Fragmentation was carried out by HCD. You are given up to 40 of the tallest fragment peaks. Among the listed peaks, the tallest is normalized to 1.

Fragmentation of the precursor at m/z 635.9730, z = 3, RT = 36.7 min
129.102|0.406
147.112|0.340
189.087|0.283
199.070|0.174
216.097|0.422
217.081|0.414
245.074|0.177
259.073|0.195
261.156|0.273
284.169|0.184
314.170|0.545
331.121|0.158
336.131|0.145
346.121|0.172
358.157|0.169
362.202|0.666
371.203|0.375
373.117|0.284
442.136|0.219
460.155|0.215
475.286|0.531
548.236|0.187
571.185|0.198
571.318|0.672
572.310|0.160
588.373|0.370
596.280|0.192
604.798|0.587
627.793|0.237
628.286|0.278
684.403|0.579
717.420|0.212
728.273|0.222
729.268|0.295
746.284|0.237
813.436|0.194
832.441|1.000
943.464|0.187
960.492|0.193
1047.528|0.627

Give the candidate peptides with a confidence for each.
1. SEEQNTGISQDEILTNK (99%)

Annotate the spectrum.
147.112 [y(1)], 261.156 [y(2)], 362.202 [y(3)], 475.286 [y(4)], 588.373 [y(5)], 717.420 [y(6)], 832.441 [y(7)], 960.492 [y(8)], 1047.528 [y(9)], 217.081 [b(2)], 346.121 [b(3)], 746.284 [b(7)], 129.102 [y(1)-H2O], 943.464 [y(8)-NH3], 199.070 [b(2)-H2O], 728.273 [b(7)-H2O], 729.268 [b(7)-NH3], 189.087 [a(2)], 216.097 [NT internal], 245.074 [DE internal]

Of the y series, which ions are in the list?
y1, y2, y3, y4, y5, y6, y7, y8 and y9.

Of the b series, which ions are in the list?
b2, b3 and b7.

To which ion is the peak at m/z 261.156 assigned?
What appears at m/z 261.156 is y(2), namely the last 2 residues (NK), charge 1+.